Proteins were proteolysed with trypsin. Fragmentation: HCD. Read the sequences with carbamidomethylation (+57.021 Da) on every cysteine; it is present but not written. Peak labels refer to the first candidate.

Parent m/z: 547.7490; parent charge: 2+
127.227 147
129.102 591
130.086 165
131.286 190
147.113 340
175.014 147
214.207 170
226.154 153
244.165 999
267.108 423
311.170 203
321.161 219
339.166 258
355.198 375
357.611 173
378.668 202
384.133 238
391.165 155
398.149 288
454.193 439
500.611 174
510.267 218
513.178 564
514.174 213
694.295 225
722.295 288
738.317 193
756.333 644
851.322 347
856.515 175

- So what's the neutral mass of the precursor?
  With 1.00728 as the proton mass, (m/z − 1.00728) × 2 = 1093.483 Da.

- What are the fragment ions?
  y1 +K = 147.11; y2 +P = 244.17; y4 +HE = 510.27; y5(2+) +M = 321.16; y6 +D = 756.33; y6(2+) = 378.67; b3 +(-17.03)-QNI = 339.17; b4 +D = 454.19; b6 +MH = 722.30; y1-H2O = 129.10; y1-NH3 = 130.09; y2-H2O = 226.15; y3-H2O = 355.20; y6-H2O = 738.32; a3 = 311.17; a6 = 694.30; internal HE = 267.11; internal DMH = 384.13; internal MHE = 398.15; internal DMHE = 513.18

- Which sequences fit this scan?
  (-17.03)-QNIDMHEPK
Match probability: 0.99
Could also be: n/a

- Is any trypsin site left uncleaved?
  None present.

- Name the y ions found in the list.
  y1, y2, y4, y5 and y6.

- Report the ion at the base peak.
  The ion at m/z 244.165 is y2, corresponding to the last 2 residues (PK), charge 1+.